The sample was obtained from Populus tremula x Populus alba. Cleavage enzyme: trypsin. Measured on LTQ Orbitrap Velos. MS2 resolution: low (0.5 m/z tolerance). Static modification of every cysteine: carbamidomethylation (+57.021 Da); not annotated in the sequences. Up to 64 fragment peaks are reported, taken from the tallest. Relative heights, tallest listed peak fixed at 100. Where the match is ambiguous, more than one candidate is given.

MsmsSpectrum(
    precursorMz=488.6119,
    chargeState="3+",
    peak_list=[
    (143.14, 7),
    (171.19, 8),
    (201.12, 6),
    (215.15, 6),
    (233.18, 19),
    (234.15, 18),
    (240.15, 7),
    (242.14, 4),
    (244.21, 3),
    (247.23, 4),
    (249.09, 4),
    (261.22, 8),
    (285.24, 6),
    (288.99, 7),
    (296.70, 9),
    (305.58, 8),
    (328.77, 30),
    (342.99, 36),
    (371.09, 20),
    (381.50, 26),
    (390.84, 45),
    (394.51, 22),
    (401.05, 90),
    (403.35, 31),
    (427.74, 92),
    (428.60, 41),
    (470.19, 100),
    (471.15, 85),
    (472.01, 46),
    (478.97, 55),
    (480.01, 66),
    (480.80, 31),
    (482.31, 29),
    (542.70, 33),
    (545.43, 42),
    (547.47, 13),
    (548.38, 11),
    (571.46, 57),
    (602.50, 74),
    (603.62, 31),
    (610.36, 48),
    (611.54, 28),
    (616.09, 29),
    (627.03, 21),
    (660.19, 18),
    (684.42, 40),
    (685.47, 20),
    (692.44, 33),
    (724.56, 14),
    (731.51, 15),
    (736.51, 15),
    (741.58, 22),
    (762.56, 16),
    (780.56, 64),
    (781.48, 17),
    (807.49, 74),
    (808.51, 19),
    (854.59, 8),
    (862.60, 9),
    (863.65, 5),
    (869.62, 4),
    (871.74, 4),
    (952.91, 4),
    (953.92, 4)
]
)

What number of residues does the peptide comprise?
The peptide is 13 residues long.

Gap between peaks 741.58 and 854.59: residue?
Here the gap is 113.01, a match for leucine or isoleucine (L/I) with its residue mass of 113.08.

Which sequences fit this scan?
LRSDVLGLQTFSK
Estimated confidence: firm
Other candidates: none found

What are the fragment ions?
b8^2 at 427.74, y7 at 780.56, b5 at 571.46, y5 at 610.36, y7^2 at 390.84, b6 at 684.42, b6^2 at 342.99, b10^2 at 542.70, y4 at 482.31, b11^2 at 616.09, b7 at 741.58, b7^2 at 371.09, b6+i at 685.47, y7+i at 781.48, b8 at 854.59